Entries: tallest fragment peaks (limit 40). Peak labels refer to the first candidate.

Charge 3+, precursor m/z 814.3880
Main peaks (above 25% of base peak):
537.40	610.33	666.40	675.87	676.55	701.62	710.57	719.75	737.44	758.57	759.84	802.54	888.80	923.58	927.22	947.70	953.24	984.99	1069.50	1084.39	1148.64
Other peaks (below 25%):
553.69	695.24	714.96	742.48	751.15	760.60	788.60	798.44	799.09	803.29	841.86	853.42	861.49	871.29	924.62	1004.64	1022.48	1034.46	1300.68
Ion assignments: 537.40 y4; 666.40 y5 +E; 737.44 y6 +A; 923.58 y8 +GE; 1022.48 y9 +V; 1300.68 y11 +DY; 714.96 y13(2+) +GA; 742.48 b7; 710.57 b14(2+); 759.84 b15(2+) +V; 788.60 b16(2+) +G; 888.80 b18(2+) +EA; 953.24 b19(2+) +E; 1034.46 b20(2+) +Y; 1084.39 b21(2+) +V; 1004.64 y9-18; 924.62 y8 iso1
Candidate sequences:
1. (cam)-GDKIAEAEAAGADYVGEAEYVQK - 35%
2. GDK(cam)IAEAEAAGADYVGEAEYVQK - 15%
3. GD(cam)KIAEAEAAGADYVGEAEYVQK - 5%
4. GDKIAE(cam)AEAAGADYVGEAEYVQK - 5%
The doubt is over which residue is modified.
Measured neutral mass: 2440.142 Da

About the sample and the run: The origin of the sample is Staphylococcus aureus subsp. aureus str. Newman. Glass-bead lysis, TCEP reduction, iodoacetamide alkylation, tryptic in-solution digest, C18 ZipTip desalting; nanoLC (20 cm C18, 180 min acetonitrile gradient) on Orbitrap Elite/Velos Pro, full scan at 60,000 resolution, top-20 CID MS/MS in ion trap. The proteins underwent trypsin digestion. Ion dissociation was performed by CID. Fragments were measured at unit resolution, so match them within 0.5 m/z.